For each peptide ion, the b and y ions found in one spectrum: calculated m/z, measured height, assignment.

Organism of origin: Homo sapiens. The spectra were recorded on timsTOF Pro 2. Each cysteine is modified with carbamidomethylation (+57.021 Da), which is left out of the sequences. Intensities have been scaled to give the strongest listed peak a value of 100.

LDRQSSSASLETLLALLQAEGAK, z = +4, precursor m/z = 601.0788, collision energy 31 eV
238.1292: 52.3 y(5)++
275.1714: 43.4 y(3)+
475.2511: 33.5 y(5)+
513.2780: 39.2 b(4)+
600.3100: 30.7 b(5)+
603.3097: 82.1 y(6)+
638.3124: 41.5 b(12)++
687.3420: 46.2 b(6)+
694.8544: 42.5 b(13)++
716.3937: 100.0 y(7)+
774.3741: 42.9 b(7)+
829.4778: 44.3 y(8)+
845.4112: 27.8 b(8)+
900.5149: 55.7 y(9)+
901.4989: 44.3 y(18)++
932.4432: 17.0 b(9)+
1013.5990: 26.0 y(10)+
1045.5272: 39.6 b(10)+
1174.5698: 23.1 b(11)+

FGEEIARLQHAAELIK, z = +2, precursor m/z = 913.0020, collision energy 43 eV
373.2809: 93.5 y(3)+
463.1823: 48.6 b(4)+
502.3235: 60.9 y(4)+
803.4046: 100.0 b(7)+
916.4887: 39.8 b(8)+
1044.5472: 44.2 b(9)+
1323.6804: 47.8 b(12)+
1452.7230: 53.6 b(13)+

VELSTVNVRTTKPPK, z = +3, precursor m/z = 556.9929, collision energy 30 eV
229.1183: 33.9 b(2)+
341.2183: 31.5 y(3)+
414.2585: 34.8 y(7)++
463.7927: 36.3 y(8)++
469.3133: 28.6 y(4)+
570.3484: 31.2 y(10)++
620.8723: 60.7 y(11)++
664.3882: 100.0 y(12)++
664.8802: 54.2 b(12)++
713.4066: 14.9 b(13)++
720.9303: 19.9 y(13)++
785.4516: 61.0 y(14)++
1040.6211: 16.1 y(9)+
1240.7372: 15.5 y(11)+

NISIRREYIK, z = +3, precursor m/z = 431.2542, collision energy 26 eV
423.2602: 25.1 y(3)+
435.2512: 6.6 b(7)++
489.2982: 31.4 y(7)++
516.7829: 37.2 b(8)++
532.8142: 69.1 y(8)++
552.3028: 32.5 y(4)+
573.3250: 49.3 b(9)++
589.3562: 100.0 y(9)++
708.4039: 23.1 y(5)+

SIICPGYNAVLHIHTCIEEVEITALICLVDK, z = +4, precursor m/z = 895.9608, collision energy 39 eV
474.2922: 54.2 y(4)+
516.7916: 48.9 y(9)++
634.3229: 64.9 y(5)+
747.4069: 63.4 y(6)+
860.4910: 55.7 y(7)+
931.5281: 54.2 y(8)+
1032.5758: 60.3 y(9)+
1040.0111: 44.3 b(18)++
1104.5325: 85.5 b(19)++
1128.5844: 100.0 y(19)++
1145.6599: 34.4 y(10)+
1154.0667: 73.3 b(20)++
1325.6538: 28.2 b(23)++
1417.7144: 59.5 b(25)++

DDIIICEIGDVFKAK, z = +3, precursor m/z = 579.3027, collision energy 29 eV
218.1499: 27.1 y(2)+
231.0612: 27.6 b(2)+
344.1452: 40.9 b(3)+
382.7187: 31.7 y(7)++
457.2293: 22.8 b(4)+
493.3133: 25.7 y(4)+
570.3134: 17.2 b(5)+
583.7974: 100.0 y(10)++
592.3817: 26.1 y(5)+
640.3394: 87.4 y(11)++
696.8814: 68.5 y(12)++
707.4086: 22.0 y(6)+
730.3440: 15.5 b(6)+
753.4235: 47.0 y(13)++
764.4301: 77.5 y(7)+
810.9369: 15.3 y(14)++
877.5142: 21.8 y(8)+
972.4706: 5.3 b(8)+
1006.5568: 11.4 y(9)+
1166.5874: 25.4 y(10)+
1279.6715: 22.8 y(11)+

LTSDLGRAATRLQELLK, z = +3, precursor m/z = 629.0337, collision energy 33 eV
260.1969: 16.7 y(2)+
373.2809: 38.2 y(3)+
417.1980: 35.2 b(4)+
571.8174: 38.9 b(11)++
587.3035: 45.9 b(6)+
630.3821: 23.0 y(5)+
692.3888: 24.1 b(13)++
734.9515: 40.4 y(13)++
743.4046: 48.9 b(7)+
756.9101: 47.4 b(14)++
792.4650: 42.6 y(14)++
813.4521: 100.0 b(15)++
814.4418: 40.4 b(8)+
835.9810: 42.6 y(15)++
869.9941: 99.3 b(16)++
886.5049: 82.6 y(16)++
1000.6149: 42.2 y(8)+

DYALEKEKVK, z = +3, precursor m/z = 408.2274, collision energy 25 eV
316.2105: 84.7 y(5)++
374.2762: 51.3 y(3)+
437.2738: 78.9 y(7)++
472.7924: 100.0 y(8)++
503.3188: 93.1 y(4)+
554.3240: 73.0 y(9)++
631.4138: 68.8 y(5)+
760.4564: 27.0 y(6)+
873.5404: 50.2 y(7)+
944.5775: 48.7 y(8)+